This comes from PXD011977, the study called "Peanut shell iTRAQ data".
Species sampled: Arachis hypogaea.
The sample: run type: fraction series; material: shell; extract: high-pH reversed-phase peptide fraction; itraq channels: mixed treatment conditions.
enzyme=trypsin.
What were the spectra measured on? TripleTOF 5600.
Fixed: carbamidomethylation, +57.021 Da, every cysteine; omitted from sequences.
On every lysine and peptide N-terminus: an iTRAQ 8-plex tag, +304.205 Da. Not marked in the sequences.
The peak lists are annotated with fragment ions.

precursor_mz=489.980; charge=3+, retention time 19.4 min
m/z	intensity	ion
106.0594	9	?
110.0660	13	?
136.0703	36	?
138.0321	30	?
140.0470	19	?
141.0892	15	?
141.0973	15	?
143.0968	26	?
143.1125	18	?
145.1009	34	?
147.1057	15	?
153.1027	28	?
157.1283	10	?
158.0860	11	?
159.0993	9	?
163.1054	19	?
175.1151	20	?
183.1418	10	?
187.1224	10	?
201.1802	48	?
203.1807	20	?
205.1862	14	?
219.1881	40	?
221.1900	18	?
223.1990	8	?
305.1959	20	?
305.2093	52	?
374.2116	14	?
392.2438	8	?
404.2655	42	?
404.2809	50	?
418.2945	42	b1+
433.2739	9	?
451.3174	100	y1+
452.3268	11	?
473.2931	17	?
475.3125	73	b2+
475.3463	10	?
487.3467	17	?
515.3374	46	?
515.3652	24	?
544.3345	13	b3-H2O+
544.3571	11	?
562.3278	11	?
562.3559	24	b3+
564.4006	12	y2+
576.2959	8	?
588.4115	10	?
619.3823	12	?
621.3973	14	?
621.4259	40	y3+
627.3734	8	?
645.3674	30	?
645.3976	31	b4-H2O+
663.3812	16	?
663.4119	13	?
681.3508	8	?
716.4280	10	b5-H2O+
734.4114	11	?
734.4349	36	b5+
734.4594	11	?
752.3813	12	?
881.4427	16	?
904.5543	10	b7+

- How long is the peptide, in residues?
  9 amino acid residues.

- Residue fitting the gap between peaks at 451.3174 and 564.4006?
  A residue mass of 113.0841, that of leucine or isoleucine (L/I), matches the observed gap of 113.0832.

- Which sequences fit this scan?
  - LGSTAIGLK	99%

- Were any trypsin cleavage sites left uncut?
  Zero missed sites.

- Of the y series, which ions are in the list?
  y1, y2 and y3.